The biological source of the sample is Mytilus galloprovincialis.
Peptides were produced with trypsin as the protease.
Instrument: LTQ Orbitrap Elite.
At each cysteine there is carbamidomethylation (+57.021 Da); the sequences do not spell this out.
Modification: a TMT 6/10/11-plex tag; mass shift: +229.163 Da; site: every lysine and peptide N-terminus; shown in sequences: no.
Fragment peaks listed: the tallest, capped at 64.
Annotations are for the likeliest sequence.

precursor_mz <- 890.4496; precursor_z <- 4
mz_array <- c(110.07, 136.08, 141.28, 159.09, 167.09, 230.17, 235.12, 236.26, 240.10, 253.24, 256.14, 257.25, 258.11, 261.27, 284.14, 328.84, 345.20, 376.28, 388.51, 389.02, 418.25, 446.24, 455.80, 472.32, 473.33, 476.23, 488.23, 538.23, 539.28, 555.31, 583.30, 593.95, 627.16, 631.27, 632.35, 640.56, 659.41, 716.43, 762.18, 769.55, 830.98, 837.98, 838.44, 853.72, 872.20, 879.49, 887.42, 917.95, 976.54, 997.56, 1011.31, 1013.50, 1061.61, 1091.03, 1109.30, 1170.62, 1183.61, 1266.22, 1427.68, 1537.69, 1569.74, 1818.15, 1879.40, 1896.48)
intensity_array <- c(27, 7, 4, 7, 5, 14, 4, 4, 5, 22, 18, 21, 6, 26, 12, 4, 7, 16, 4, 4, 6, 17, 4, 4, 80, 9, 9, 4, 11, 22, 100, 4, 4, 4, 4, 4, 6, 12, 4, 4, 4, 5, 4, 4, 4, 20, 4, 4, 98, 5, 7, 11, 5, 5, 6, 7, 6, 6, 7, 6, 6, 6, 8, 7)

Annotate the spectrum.
immonium H at 110.07, immonium Y at 136.08, immonium W at 159.09, cleaved tag at 230.17, int. HP at 235.12, int. EQ-H2O at 240.10, int. PW-CO at 256.14, int. EQ at 258.11, int. PW at 284.14, b1 at 345.20, y1 at 376.28, a2 at 418.25, b2 at 446.24, y2 at 473.33, int. PWFG at 488.23, a3 at 555.31, b3 at 583.30, y3 at 659.41, y4 at 716.43, y5 at 879.49, y6 at 976.54, b6 at 1013.50, y8 at 1170.62, b8 at 1183.61, b11 at 1569.74

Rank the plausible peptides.
DTHPWFGIEQEYTLLDVDGHPYGWPK
Certainty: firm
Alternatives: none close

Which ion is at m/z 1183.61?
The peak at m/z 1183.61 belongs to b8, i.e. the first 8 residues (DTHPWFGI), charge 1+.

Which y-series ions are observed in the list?
y1, y2, y3, y4, y5, y6 and y8.

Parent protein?
Glutamine synthetase (MGAL_10B038405, A0A8B6F225), residues 151 to 176.